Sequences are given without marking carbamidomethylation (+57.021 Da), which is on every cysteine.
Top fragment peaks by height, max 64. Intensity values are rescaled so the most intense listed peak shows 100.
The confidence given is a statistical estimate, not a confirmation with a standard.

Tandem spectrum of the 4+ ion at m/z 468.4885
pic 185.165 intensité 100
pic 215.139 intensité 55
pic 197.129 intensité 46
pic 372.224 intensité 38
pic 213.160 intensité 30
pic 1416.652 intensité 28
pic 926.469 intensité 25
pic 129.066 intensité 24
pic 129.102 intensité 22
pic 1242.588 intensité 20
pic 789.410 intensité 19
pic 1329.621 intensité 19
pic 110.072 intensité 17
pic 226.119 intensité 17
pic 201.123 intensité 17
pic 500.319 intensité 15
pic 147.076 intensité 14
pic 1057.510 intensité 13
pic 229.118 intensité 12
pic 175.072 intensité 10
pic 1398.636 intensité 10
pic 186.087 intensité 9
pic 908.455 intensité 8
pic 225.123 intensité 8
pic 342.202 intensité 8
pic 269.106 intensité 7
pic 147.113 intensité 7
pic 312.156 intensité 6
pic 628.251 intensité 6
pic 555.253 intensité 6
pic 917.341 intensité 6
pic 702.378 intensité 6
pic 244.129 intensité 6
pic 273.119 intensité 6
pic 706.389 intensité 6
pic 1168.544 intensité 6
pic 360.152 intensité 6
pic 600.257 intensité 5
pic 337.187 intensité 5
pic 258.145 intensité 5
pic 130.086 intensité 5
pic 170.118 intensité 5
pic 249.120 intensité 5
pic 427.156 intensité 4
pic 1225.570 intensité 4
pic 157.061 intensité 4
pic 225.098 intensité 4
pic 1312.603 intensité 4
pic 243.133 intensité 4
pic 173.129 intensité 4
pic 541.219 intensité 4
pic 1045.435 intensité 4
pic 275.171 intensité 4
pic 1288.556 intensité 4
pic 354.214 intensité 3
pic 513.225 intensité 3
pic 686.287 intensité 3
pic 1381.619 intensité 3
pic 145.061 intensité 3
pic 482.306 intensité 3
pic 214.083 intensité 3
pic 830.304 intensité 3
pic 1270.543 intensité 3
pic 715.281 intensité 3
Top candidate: LVEISSGQMHSSDKPQK (99%)
PTMs: none | Calculated monoisotopic mass: 1869.9255 Da | Order taken from the database: L1-V2, G7-Q8, S12-D13
Peaks accounted for: imm H = 110.072; y1-H2O = 129.102; y1-NH3 = 130.086; int SG = 145.061; int SS-CO = 147.076; y1 = 147.113; int SS-H2O = 157.061; int IS-CO = 173.129; int SS = 175.072; a2 = 185.165; int GQ = 186.087; int IS = 201.123; b2 = 213.160; int EI-CO = 215.139; int HS = 225.098; int EI-H2O = 225.123; int PQ = 226.119; int VE = 229.118; int EI = 243.133; int DK = 244.129; y2-NH3 = 258.145; int MH = 269.106; int SGQ = 273.119; y2 = 275.171; b3 = 342.202; y3-H2O = 354.214; int SSGQ = 360.152; y3 = 372.224; int HSSD = 427.156; y4-H2O = 482.306; y4 = 500.319; y6 = 702.378; y7 = 789.410; y8-H2O = 908.455; y8 = 926.469; y9 = 1057.510; y10-NH3 = 1168.544; y11-NH3 = 1225.570; y11 = 1242.588; y12-NH3 = 1312.603; y12 = 1329.621; y13-H2O = 1398.636; y13 = 1416.652

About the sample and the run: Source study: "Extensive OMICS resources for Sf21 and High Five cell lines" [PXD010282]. The study covers Spodoptera frugiperda and Trichoplusia ni. Sample conditions: strain: Sf21; material: cells; extract: tryptic peptides, high pH reversed-phase prefractionated; method: MaxQuant Andromeda peak list, HCD FTMS. Digestion: trypsin. Charge deconvolution was applied to those fragments whose charge was readable.